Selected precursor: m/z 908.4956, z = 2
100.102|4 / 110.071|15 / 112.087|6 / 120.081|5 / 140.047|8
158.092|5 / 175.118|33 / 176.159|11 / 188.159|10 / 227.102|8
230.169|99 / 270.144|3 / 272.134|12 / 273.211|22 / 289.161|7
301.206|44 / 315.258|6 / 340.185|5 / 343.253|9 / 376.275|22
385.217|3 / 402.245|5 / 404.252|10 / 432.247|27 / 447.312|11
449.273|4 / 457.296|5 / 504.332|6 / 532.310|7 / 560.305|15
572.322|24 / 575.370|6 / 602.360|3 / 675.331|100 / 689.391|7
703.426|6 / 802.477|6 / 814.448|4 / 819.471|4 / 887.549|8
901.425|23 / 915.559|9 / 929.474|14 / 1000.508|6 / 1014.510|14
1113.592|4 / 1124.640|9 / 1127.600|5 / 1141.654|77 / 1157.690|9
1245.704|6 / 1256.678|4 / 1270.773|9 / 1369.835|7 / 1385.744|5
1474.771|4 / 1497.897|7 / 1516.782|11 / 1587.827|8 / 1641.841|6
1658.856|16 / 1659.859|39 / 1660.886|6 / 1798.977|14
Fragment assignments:
| m/z | ion |
|---|---|
| 112.09 | R-NH3 immonium |
| 158.09 | y1-NH3 |
| 175.12 | y1 |
| 227.10 | internal PE |
| 230.17 | tag ion |
| 272.13 | y2-NH3 |
| 273.21 | a1 |
| 289.16 | y2 |
| 301.21 | b1 |
| 340.19 | internal PEI |
| 385.22 | y3-NH3 |
| 402.25 | y3 |
| 404.25 | a2 |
| 432.25 | b2 |
| 449.27 | y8-H2O++ |
| 532.31 | a3 |
| 560.31 | b3 |
| 602.36 | y5 |
| 675.33 | b4 |
| 689.39 | y6 |
| 802.48 | y7 |
| 901.43 | b6 |
| 915.56 | y8 |
| 1014.51 | b7 |
| 1127.60 | b8 |
| 1141.65 | y10 |
| 1256.68 | y11 |
What it could be:
1. [TMT6plex]-AMQDPEILSSIINR, probability 99%
Modified residues: a TMT 6/10/11-plex tag on the N-terminus | Elemental formula: C75[13C]4H135N20[15N]O25S | Error: +0.2 ppm | Intensity explained: 62% | Bond coverage: 11 of 13 | Taxon: Nematostella vectensis | Neutral mass: 1814.977 Da | Residues the ladder does not order: P5-E6, S10-I11

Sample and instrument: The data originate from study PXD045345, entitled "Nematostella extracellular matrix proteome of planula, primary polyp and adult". Sample source (organism): Nematostella vectensis. The sample: material: decellularized mesoglea (extracellular matrix). Protease used: trypsin. The spectra were recorded on Q Exactive.